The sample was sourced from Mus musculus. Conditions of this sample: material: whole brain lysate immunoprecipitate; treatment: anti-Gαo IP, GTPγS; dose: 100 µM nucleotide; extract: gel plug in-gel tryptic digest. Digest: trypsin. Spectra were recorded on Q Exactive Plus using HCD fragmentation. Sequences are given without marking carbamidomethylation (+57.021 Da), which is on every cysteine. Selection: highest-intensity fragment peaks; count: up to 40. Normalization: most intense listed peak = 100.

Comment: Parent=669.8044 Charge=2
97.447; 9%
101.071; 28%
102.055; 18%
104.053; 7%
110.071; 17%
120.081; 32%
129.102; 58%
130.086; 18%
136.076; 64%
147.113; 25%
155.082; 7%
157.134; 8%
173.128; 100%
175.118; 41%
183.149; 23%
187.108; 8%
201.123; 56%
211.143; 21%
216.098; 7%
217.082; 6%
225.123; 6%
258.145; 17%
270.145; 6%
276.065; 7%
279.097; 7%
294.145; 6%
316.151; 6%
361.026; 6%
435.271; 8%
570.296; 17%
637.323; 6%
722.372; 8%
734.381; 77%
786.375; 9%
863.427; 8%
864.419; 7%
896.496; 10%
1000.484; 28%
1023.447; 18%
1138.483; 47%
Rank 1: TVDCEPSDLFR
Posterior probability: 99%
Precursor error: +1.6 ppm
Backbone bonds with an ion: 7 of 10
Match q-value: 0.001
Protein match: Phosphatidate cytidylyltransferase 2 (Cds2, Q99L43)
Peptide ends: one end was not made by the enzyme
Fragment matches: 175.118 y1, 435.271 y3, 637.323 y5, 734.381 y6, 863.427 y7, 1023.447 y8, 1138.483 y9, 201.123 b2, 316.151 b3, 173.128 a2, 276.065 internal DC, 102.055 imm(E), 120.081 imm(F)